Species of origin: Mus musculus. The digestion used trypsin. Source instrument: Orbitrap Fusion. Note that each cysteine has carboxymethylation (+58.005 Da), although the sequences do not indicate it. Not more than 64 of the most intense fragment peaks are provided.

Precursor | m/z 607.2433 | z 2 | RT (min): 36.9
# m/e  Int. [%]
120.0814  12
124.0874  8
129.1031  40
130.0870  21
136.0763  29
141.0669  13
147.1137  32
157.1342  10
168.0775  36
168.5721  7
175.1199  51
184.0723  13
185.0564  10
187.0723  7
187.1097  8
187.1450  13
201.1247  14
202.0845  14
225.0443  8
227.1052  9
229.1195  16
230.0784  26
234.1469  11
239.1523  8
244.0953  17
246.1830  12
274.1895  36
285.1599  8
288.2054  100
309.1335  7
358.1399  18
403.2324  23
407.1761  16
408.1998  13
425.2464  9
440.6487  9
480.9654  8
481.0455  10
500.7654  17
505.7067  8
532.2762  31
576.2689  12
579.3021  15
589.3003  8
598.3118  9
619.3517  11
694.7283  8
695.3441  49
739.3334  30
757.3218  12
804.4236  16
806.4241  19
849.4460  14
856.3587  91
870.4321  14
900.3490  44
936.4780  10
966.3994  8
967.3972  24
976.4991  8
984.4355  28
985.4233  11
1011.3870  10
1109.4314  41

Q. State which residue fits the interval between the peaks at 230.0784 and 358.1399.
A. Gap: 128.0615 | Match: glutamine (Q) | Residue mass: 128.0586

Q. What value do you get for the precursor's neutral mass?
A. Taking the proton mass 1.00728 off the m/z and then multiplying by 2 gives 1212.472 Da.

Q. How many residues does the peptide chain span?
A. A total of 9 residues.

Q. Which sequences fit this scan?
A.
* NDQCYEDIR: 0.99

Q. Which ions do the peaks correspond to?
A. 136.08 = imm. Y; 175.12 = y1; 202.08 = a2; 230.08 = b2; 288.21 = y2; 358.14 = b3; 403.23 = y3; 532.28 = y4; 695.34 = y5; 856.36 = y6; 966.40 = y7-H2O; 967.40 = y7-NH3